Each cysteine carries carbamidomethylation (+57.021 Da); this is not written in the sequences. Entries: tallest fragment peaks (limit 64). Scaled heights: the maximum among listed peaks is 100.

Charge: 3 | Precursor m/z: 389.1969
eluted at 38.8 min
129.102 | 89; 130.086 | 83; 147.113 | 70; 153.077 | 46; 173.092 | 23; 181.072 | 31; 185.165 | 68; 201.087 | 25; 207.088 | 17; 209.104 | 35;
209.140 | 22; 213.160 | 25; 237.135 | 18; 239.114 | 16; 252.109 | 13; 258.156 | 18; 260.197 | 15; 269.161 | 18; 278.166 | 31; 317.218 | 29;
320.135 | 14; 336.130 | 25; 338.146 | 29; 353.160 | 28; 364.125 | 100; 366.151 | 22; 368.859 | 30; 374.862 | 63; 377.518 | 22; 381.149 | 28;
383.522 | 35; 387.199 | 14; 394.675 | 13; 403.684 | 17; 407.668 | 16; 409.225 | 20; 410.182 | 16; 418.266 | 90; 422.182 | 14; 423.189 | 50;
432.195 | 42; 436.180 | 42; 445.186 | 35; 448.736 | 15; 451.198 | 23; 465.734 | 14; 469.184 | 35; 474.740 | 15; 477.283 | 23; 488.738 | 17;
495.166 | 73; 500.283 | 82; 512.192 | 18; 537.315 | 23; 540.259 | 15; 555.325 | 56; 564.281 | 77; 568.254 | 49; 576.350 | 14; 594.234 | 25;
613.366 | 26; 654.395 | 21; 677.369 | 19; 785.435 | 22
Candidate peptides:
1) (+43.01)-HAEMVHTGLK	0.99
Formula: C49H80N16O15S | Theoretical neutral mass: 1164.5710 Da | Precursor mass error: -1.8 ppm | Intensity explained: 36% | Source protein: Adenylyl cyclase-associated protein 1 (CAP1, Q01518) | Location: 72-81 | Precursor neutral mass: 1164.569 Da | Order taken from the database: none
Identified fragments: 129.102 y1-H2O, 130.086 y1-NH3, 147.113 y1, 153.077 a1, 181.072 b1, 252.109 b2, 260.197 y2, 269.161 y5-H2O 2+, 278.166 y5 2+, 317.218 y3, 353.160 a3, 381.149 b3, 383.522 parent-NH3 3+, 418.266 y4, 448.736 y8-H2O 2+, 512.192 b4, 537.315 y5-H2O, 555.325 y5, 654.395 y6, 785.435 y7

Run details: Organism(s): Homo sapiens. Experimental condition: run type: fraction series; strain: HEK293; material: cells; dose: 250 µg peptide; fraction: 05. Protease used: trypsin. These are HCD spectra.